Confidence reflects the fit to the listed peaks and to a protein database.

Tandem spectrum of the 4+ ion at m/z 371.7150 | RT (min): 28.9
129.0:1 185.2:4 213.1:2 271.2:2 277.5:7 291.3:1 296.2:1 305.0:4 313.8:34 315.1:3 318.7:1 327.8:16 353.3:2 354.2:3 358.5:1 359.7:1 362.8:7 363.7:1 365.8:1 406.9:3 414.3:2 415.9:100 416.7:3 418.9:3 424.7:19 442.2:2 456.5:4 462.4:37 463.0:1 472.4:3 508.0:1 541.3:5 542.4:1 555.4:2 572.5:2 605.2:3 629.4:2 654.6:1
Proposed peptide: VIKEALPKEEAEK, probability 0.99
PTMs: none
Molecular formula: C66H114N16O22
Calculated monoisotopic mass: 1482.8294 Da
Mass error: +1.0 ppm
Cleavages seen: 6 of 12
Protein: Large ribosomal subunit protein bL12 (rplL, A6QEJ2)
Protein positions: 95-107
Residues the ladder does not order: E4-A5, P7-K8, E9-K13
Ions assigned:
* 415.9 = y7^2+
* 462.4 = y12^3+
* 424.7 = y11^3+
* 327.8 = b6^2+
* 541.3 = b5
* 185.2 = a2
* 472.4 = y8^2+
* 605.2 = y5
* 213.1 = b2
* 442.2 = a4
* 572.5 = y10^2+
* 542.4 = b5 iso1

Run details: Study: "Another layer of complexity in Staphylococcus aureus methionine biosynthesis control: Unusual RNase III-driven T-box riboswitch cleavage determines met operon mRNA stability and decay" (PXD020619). The biological source of the sample is Staphylococcus aureus subsp. aureus str. Newman. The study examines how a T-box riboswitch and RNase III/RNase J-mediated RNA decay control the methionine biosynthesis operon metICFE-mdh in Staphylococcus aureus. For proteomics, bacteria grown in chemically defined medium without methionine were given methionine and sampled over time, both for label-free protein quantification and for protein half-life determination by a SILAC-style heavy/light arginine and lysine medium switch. Proteolytic enzyme: trypsin. Fragment ions were generated by CID. Low-resolution MS/MS; allow 0.5 m/z on fragment masses.